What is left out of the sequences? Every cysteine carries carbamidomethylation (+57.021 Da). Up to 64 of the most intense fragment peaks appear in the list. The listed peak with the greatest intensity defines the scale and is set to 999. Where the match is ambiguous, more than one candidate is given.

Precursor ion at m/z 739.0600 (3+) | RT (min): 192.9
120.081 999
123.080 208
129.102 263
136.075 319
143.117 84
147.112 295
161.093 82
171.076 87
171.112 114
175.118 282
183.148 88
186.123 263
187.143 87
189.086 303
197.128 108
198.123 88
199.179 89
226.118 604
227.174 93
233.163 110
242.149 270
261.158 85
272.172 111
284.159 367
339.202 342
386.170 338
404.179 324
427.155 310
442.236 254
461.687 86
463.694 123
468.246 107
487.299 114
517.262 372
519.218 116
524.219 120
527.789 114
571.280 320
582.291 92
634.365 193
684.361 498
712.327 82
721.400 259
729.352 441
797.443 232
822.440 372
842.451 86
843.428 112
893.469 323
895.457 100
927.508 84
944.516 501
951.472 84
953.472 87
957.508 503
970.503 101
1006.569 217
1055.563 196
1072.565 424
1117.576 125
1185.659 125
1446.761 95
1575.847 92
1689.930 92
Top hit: TSIPQLENFIQFLLQ(deam)SAHK
Chance of being right: 99%
Next best: none
Mods: deamidation on Q15
Formula: C102H159N25O30
Calculated mass: 2214.1685 Da
Precursor mass error: -4.6 ppm
Explained intensity: 48%
Neutral mass: 2214.158 Da
Order not shown by the fragments: T1-S2, P4-E7, N8-F9, S16-H18
Fragment assignments:
* 120.081 = imm F
* 129.102 = y1-H2O
* 147.112 = y1
* 161.093 = a2
* 171.076 = b2-H2O
* 189.086 = b2
* 284.159 = b3-H2O
* 339.202 = int IPQ
* 442.236 = y4
* 468.246 = int PQLE
* 527.789 = y9-H2O(2+)
* 571.280 = y5
* 684.361 = y6
* 729.352 = int PQLENF
* 797.443 = y7
* 927.508 = y8-NH3
* 944.516 = y8
* 957.508 = y16(2+)
* 1055.563 = y9-NH3
* 1072.565 = y9
* 1185.659 = y10
* 1446.761 = y12

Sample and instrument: Source organism: Homo sapiens. The sample: run type: fraction series; strain: HEK293; material: cells; dose: 1 mg peptide; fraction: 04. Proteolytic enzyme: trypsin. Spectra were acquired by HCD fragmentation.